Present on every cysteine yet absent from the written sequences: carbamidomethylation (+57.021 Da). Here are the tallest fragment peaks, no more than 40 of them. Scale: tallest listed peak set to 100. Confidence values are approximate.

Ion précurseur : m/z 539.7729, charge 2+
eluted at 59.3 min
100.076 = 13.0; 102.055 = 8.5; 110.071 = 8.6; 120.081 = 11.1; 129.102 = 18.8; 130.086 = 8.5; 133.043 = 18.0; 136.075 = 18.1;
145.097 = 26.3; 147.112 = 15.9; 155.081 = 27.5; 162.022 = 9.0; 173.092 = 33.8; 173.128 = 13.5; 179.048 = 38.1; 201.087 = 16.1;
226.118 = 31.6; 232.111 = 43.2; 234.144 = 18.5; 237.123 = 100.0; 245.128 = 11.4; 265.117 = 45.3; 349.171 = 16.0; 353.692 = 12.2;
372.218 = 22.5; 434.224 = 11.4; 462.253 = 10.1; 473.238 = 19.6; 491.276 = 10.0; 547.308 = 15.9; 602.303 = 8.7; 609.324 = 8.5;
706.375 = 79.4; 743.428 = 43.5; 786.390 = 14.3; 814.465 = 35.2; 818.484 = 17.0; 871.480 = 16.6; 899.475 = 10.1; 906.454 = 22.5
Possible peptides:
1) ATAEPFIDSK, near certain
PTMs: none; Precursor error: -2.8 ppm; Intensity explained: 41%; Backbone bonds with an ion: 7 of 9; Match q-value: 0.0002; Precursor neutral mass: 1077.531 Da; Termini: one end was not made by the enzyme
Identified fragments:
- immonium E, 102.055
- immonium F, 120.081
- y1-H2O, 129.102
- y1-NH3, 130.086
- a2, 145.097
- y1, 147.112
- b2-H2O, 155.081
- b2, 173.092
- b3-H2O, 226.118
- y2, 234.144
- y3, 349.171
- y6++, 353.692
- y4, 462.253
- int(PFID), 473.238
- y5, 609.324
- y6, 706.375
- y8, 906.454

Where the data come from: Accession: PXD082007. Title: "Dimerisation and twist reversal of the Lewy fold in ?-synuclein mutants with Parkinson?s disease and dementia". The analysed material came from Homo sapiens. Enzyme used for proteolysis: trypsin. Fragmentation: HCD.